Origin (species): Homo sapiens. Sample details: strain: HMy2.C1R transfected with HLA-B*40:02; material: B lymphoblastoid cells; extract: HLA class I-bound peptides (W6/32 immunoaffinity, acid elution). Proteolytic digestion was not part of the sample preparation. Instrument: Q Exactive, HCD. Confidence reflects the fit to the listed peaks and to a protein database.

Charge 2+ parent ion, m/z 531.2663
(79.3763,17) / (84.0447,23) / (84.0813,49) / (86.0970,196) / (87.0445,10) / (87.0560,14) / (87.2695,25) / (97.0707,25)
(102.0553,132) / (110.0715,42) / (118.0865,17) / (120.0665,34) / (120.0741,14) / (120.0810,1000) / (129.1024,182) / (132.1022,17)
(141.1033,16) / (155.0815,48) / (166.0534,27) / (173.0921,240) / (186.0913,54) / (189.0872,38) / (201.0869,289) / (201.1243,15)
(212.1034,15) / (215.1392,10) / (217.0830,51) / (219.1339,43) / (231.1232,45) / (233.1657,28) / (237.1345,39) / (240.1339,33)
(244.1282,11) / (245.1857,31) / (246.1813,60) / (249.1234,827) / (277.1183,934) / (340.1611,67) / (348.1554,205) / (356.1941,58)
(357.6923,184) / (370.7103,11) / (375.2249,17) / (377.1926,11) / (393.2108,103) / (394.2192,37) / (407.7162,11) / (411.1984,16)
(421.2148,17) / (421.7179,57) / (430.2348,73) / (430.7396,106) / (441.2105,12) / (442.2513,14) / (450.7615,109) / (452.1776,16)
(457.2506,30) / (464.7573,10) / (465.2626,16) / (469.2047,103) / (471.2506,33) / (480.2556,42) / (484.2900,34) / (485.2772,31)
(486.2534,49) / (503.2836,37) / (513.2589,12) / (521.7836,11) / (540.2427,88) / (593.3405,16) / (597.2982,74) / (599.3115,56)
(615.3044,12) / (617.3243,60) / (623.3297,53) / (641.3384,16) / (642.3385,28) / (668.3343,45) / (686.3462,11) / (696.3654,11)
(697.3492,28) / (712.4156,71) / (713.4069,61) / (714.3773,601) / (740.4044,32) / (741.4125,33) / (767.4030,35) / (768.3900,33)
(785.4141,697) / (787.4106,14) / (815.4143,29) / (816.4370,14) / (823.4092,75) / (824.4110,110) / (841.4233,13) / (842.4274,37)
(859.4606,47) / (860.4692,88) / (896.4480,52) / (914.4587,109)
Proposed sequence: FEAPNQEKV
Certainty: near certain
Mods: none | Chemical formula: C47H72N12O16 | Theoretical neutral mass: 1060.5189 Da | Precursor error: -0.8 ppm
Fragment assignments: immonium E-18 (84.0447); immonium K-17 (84.0813); immonium N (87.0560); immonium E (102.0553); y1 (118.0865); immonium F (120.0810); internal EA-28 (173.0921); internal EA (201.0869); internal PN (212.1034); y2 (246.1813); a2 (249.1234); b2 (277.1183); internal PNQ (340.1611); b3 (348.1554); y6^2 (357.6923); y3 (375.2249); y7^2 (393.2108); internal APNQ (411.1984); internal PNQE (469.2047); y4-18 (485.2772); y4-17 (486.2534); y4 (503.2836); internal PNQEK (597.2982); y5-18 (599.3115); y5 (617.3243); y6-18 (696.3654); y6-17 (697.3492); y6 (714.3773); y7-18 (767.4030); y7-17 (768.3900); y7 (785.4141); y8-18 (896.4480); y8 (914.4587)